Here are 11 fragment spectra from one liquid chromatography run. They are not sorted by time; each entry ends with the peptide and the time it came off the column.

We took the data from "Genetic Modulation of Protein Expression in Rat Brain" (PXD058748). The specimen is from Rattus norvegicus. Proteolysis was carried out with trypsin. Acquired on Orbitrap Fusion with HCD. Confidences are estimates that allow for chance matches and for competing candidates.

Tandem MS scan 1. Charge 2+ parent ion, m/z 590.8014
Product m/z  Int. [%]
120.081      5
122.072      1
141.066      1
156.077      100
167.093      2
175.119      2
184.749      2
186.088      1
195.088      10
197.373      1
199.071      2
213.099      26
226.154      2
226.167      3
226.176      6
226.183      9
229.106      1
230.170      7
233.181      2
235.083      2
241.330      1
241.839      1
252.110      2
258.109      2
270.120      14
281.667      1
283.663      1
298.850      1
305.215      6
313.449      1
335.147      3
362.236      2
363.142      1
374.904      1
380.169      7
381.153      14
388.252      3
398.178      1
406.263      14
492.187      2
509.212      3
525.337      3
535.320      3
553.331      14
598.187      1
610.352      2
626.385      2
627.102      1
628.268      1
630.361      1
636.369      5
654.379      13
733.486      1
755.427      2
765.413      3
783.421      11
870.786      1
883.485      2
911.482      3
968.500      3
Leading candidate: (+304.21)-TFTEQGGH
Reliability: confident, 99%
Ion assignments:
120.081,imm. F
156.077,y1
186.088,int(QG)
195.088,y2-H2O
213.099,y2
252.110,y3-H2O
258.109,int(EQ)
270.120,y3
305.215,whole tag
380.169,y4-H2O
381.153,y4-NH3
398.178,y4
406.263,b1
509.212,y5-H2O
525.337,a2
535.320,b2-H2O
553.331,b2
626.385,a3
628.268,y6
636.369,b3-H2O
654.379,b3
755.427,a4
765.413,b4-H2O
783.421,b4
883.485,a5
911.482,b5
968.500,b6
Recorded at 37.9 min

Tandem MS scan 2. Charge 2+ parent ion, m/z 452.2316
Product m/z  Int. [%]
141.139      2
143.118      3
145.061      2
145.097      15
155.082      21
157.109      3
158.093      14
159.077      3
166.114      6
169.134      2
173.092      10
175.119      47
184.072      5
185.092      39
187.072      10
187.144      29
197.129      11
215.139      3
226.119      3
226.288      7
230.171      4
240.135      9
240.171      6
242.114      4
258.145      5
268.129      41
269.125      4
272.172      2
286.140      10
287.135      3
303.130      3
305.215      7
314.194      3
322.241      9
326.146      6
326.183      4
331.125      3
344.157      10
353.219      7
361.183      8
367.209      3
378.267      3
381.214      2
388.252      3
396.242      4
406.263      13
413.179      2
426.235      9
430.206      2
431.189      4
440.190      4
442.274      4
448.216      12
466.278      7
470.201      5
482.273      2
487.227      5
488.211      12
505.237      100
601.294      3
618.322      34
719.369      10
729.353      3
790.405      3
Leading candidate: (+42.01)-AATLGSGER
Reliability: confident, 99%
Ion assignments:
145.061,int(GS)
145.097,int(AT-CO)
155.082,int(AT-H2O)
157.109,y1-H2O
158.093,y1-NH3
159.077,int(GE-CO)
173.092,int(AT)
175.119,y1
185.092,b2
187.072,int(GE)
187.144,int(TL-CO)
197.129,int(TL-H2O)
215.139,int(TL)
258.145,a3
268.129,b3-H2O
286.140,b3
287.135,y2-NH3
331.125,int(GSGE)
344.157,y3-NH3
361.183,y3
381.214,b4-H2O
430.206,y4-H2O
431.189,y4-NH3
448.216,y4
487.227,y5-H2O
488.211,y5-NH3
505.237,y5
601.294,y6-NH3
618.322,y6
719.369,y7
790.405,y8
Recorded at 34.8 min

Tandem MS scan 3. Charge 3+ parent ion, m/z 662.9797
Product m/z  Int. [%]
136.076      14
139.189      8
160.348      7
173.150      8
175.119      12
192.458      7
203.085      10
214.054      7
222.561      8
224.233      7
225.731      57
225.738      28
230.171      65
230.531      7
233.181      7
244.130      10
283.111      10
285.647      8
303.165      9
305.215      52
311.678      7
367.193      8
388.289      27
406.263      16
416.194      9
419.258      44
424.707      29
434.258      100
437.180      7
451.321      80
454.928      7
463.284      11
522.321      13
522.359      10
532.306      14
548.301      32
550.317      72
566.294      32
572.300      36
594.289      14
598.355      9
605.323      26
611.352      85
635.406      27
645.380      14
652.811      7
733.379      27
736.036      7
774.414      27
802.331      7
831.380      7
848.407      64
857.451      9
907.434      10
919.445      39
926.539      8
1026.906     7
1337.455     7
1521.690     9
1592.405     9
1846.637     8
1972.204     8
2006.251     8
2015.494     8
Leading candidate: (+304.21)-NEGQDAM(+15.99)M(+15.99)YC(+57.02)K(+304.21)
Reliability: confident, 99%
Ion assignments:
136.076,imm. Y
305.215,whole tag
419.258,b1
451.321,y1
548.301,b2
605.323,b3
611.352,y2
733.379,b4
774.414,y3
831.380,b5-NH3
848.407,b5
857.451,y4-CH4SO
919.445,b6
Recorded at 52.3 min

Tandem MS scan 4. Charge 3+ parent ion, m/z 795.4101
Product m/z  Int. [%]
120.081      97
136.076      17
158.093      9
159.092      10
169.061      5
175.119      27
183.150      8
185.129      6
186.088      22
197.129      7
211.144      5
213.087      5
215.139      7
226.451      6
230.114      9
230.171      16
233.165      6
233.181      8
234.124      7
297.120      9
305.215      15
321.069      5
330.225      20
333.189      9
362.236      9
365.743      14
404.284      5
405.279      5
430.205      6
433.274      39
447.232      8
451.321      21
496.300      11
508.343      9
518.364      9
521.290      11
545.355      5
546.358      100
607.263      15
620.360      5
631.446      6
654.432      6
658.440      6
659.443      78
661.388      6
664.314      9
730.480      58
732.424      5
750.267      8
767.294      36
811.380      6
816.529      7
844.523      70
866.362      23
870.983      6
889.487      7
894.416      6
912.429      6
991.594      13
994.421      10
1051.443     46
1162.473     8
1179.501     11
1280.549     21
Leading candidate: (+304.21)-GALLANFLTQGQVC(+57.02)C(+57.02)NGTR
Reliability: confident, 99%
Ion assignments:
120.081,imm. F
158.093,y1-NH3
175.119,y1
185.129,int(AL)
186.088,int(AN)
197.129,int(LT-H2O)
215.139,int(LT)
230.114,int(TQ)
305.215,whole tag
321.069,int(C(+57.02)C(+57.02))
333.189,y3
362.236,b1
405.279,a2
430.205,y4-NH3
433.274,b2
447.232,y4
518.364,a3
546.358,b3
607.263,y5
631.446,a4
659.443,b4
730.480,b5
750.267,y6-NH3
767.294,y6
816.529,a6
844.523,b6
866.362,y7
991.594,b7
994.421,y8
1051.443,y9
1162.473,y10-NH3
1179.501,y10
1280.549,y11
Recorded at 107.2 min

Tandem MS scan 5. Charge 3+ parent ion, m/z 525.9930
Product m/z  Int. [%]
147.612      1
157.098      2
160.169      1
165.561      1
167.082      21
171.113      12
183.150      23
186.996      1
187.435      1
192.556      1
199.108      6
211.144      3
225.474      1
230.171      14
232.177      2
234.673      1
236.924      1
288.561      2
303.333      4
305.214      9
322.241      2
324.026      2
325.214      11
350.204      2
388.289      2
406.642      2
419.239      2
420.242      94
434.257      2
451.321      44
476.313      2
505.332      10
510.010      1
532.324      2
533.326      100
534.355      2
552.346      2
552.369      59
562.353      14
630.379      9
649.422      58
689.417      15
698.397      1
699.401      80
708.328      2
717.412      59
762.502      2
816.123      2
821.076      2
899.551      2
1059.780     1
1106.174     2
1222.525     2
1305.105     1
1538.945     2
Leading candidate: (+304.21)-DLPSPLPTK(+304.21)
Reliability: confident, 99%
Ion assignments:
171.113,int(PT-CO)
183.150,int(LP-CO)
199.108,int(PT)
211.144,int(LP)
305.214,whole tag
325.214,y3++
420.242,b1
451.321,y1
505.332,a2
533.326,b2
534.355,y2-H2O
552.369,y2
630.379,b3
649.422,y3
689.417,a4
699.401,b4-H2O
717.412,b4
762.502,y4
Recorded at 99.7 min

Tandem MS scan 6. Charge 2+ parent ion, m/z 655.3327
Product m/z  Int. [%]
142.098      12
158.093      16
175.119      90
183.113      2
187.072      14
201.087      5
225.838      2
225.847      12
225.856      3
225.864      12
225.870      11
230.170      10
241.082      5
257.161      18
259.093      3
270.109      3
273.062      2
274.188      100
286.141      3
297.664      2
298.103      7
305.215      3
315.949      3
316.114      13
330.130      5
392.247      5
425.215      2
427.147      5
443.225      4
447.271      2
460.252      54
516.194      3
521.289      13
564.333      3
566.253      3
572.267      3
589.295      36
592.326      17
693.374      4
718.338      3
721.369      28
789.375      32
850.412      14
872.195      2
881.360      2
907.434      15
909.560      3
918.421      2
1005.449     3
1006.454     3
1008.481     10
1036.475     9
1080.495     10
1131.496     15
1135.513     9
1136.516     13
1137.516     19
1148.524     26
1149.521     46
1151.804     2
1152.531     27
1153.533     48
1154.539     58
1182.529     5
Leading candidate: (+304.21)-SEAEEGEVR
Reliability: confident, 99%
Ion assignments:
158.093,y1-NH3
175.119,y1
187.072,int(EG)
201.087,int(EA)
241.082,int(EE-H2O)
257.161,y2-NH3
259.093,int(EE)
274.188,y2
286.141,int(GEV)
298.103,int(EEG-H2O)
305.215,whole tag
316.114,int(EEG)
330.130,int(EAE)
392.247,b1
443.225,y4-NH3
460.252,y4
521.289,b2
564.333,a3
572.267,y5-NH3
589.295,y5
592.326,b3
693.374,a4
718.338,y6
721.369,b4
789.375,y7
850.412,b5
907.434,b6
918.421,y8
1008.481,a7
1036.475,b7
Recorded at 28.0 min

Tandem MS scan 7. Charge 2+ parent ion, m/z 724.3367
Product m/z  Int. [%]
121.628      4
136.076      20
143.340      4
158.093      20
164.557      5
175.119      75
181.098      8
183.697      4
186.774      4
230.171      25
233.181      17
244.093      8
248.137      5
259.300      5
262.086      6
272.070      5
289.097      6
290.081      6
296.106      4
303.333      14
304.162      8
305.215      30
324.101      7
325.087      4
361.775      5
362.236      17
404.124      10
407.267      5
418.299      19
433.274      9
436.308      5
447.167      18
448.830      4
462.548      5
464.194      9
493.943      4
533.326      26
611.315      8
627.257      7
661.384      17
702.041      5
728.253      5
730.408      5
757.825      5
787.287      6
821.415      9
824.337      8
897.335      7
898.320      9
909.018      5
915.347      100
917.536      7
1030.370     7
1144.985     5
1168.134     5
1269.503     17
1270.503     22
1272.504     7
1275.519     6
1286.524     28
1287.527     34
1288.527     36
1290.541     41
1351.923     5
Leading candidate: (+304.21)-LDQC(+57.02)YC(+57.02)ER
Reliability: confident, 99%
Ion assignments:
136.076,imm. Y
158.093,y1-NH3
175.119,y1
244.093,int(DQ)
262.086,int(C(+57.02)E-CO)
272.070,int(C(+57.02)E-H2O)
289.097,int(QC(+57.02))
290.081,int(C(+57.02)E)
296.106,int(C(+57.02)Y-CO)
304.162,y2
305.215,whole tag
324.101,int(C(+57.02)Y)
404.124,int(DQC(+57.02))
418.299,b1
447.167,y3-NH3
464.194,y3
533.326,b2
627.257,y4
661.384,b3
787.287,y5
821.415,b4
897.335,y6-H2O
898.320,y6-NH3
915.347,y6
1030.370,y7
Recorded at 52.3 min

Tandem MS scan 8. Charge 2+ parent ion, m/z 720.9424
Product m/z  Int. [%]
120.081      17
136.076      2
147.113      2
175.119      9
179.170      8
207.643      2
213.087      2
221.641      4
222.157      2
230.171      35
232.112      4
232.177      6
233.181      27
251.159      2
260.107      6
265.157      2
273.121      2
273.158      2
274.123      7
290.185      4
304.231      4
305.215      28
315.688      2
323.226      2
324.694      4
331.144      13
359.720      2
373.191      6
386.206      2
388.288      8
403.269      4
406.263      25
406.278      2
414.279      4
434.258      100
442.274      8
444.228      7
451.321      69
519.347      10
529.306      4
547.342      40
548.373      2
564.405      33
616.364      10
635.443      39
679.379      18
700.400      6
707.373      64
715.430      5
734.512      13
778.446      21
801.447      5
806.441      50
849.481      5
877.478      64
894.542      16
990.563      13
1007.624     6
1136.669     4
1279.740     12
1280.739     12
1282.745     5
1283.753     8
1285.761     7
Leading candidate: (+304.21)-EIC(+57.02)VAIK(+304.21)
Reliability: confident, 98%
Ion assignments:
232.112,int(C(+57.02)V-CO)
260.107,int(C(+57.02)V)
274.123,int(IC(+57.02))
305.215,whole tag
331.144,int(C(+57.02)VA)
373.191,int(IC(+57.02)V)
406.263,a1
434.258,b1
444.228,int(IC(+57.02)VA)
451.321,y1
519.347,a2
547.342,b2
564.405,y2
635.443,y3
679.379,a3
707.373,b3
734.512,y4
778.446,a4
806.441,b4
849.481,a5
877.478,b5
894.542,y5
990.563,b6
1007.624,y6
Recorded at 98.5 min

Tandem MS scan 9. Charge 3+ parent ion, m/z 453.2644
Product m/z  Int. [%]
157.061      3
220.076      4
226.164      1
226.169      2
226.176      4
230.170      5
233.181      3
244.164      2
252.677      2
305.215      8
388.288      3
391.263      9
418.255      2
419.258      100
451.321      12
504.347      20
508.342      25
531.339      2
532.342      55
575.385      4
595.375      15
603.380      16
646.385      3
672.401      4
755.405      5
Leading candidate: (+304.21)-NIAC(+57.02)SGK(+304.21)
Reliability: confident, 98%
Ion assignments:
226.164,y1++
305.215,whole tag
391.263,a1
419.258,b1
451.321,y1
504.347,a2
508.342,y2
532.342,b2
575.385,a3
595.375,y3
603.380,b3
755.405,y4
Recorded at 54.6 min

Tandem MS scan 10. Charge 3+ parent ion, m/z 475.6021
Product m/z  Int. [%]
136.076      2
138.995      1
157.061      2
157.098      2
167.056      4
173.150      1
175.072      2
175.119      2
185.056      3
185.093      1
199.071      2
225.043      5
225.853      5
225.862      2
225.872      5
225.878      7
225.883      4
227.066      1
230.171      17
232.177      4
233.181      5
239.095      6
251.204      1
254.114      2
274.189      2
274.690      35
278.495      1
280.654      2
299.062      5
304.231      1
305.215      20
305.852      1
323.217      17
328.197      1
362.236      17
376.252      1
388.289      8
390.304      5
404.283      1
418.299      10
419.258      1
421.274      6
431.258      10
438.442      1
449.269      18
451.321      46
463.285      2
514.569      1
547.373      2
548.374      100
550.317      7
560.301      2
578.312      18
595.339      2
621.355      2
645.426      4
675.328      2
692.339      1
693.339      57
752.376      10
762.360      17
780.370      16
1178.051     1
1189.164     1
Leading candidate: (+304.21)-GSEDSPPK(+304.21)
Reliability: confident, 99%
Ion assignments:
157.098,int(SP-CO)
185.093,int(SP)
274.690,y2++
305.215,whole tag
323.217,y3++
362.236,b1
421.274,a2
431.258,b2-H2O
449.269,b2
451.321,y1
548.374,y2
550.317,a3
560.301,b3-H2O
578.312,b3
645.426,y3
675.328,b4-H2O
693.339,b4
752.376,a5
762.360,b5-H2O
780.370,b5
Recorded at 43.8 min

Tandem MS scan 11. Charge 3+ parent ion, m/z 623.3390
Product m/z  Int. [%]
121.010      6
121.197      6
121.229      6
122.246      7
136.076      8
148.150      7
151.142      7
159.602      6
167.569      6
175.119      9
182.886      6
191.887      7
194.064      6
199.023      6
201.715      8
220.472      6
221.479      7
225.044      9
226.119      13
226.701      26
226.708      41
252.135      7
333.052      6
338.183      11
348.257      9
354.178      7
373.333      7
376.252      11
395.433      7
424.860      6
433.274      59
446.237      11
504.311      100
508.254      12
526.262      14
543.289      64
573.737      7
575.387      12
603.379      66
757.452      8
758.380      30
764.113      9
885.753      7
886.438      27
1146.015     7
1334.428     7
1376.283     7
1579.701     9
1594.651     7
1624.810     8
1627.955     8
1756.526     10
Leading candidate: (+304.21)-QAVPGPQQSQPPSSR
Reliability: confident, 99%
Ion assignments:
175.119,y1
226.119,int(PQ)
252.135,int(PGP)
354.178,int(PQQ)
433.274,b1
446.237,y4
504.311,b2
508.254,int(PGPQQ)
526.262,y5-NH3
543.289,y5
575.387,a3
603.379,b3
757.452,b5
758.380,y7
886.438,y8
Recorded at 47.9 min